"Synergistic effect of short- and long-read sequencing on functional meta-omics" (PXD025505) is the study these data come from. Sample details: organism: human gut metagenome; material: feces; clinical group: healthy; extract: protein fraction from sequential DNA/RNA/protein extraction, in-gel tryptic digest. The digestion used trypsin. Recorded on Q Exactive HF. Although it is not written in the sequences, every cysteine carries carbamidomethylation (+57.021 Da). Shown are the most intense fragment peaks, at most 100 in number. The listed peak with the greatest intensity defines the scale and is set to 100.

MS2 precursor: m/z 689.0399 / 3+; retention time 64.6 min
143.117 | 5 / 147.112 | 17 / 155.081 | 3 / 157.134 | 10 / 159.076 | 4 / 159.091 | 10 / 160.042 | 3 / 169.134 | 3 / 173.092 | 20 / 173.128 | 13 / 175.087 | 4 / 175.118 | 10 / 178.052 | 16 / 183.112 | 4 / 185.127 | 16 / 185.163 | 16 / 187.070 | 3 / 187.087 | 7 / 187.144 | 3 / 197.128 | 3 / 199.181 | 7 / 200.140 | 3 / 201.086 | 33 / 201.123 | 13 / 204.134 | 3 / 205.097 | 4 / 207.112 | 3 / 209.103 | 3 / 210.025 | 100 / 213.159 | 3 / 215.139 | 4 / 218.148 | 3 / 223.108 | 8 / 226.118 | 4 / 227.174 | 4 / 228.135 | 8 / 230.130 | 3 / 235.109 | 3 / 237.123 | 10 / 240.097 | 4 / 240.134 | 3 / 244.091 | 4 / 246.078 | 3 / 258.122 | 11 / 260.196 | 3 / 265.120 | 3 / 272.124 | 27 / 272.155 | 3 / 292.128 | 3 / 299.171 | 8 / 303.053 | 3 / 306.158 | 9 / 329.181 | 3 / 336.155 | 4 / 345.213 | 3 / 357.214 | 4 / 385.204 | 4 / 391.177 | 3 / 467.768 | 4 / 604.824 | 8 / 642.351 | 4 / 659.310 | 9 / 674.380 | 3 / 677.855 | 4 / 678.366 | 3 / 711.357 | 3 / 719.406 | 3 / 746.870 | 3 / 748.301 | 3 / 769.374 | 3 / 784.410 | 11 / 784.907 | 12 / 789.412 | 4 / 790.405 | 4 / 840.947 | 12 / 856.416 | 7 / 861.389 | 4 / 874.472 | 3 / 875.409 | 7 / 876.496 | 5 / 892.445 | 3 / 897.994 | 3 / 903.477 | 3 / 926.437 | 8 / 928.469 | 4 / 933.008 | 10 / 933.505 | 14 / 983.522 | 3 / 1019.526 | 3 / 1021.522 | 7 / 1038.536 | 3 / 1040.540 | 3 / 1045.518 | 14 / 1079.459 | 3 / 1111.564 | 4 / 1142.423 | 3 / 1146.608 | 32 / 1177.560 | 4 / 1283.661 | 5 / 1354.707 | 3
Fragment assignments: 147.11 y1, 260.20 y2, 187.14 y3^2, 467.77 y7^2, 1146.61 y9, 1283.66 y10, 642.35 y10^2, 1354.71 y11, 677.86 y11^2, 784.41 y13^2, 840.95 y14^2, 933.01 y16^2, 201.09 b2, 272.12 b3, 385.20 b4, 903.48 b16^2, 173.09 a2, 357.21 a4, 784.91 y13^2+i, 933.51 y16^2+i
Suggested sequence: AEALINVAHPDFREELIK
Confidence: 0.50
Other candidates: AEAIINVAHPDFREELIK (0.50)
Leucine and isoleucine cannot be told apart here.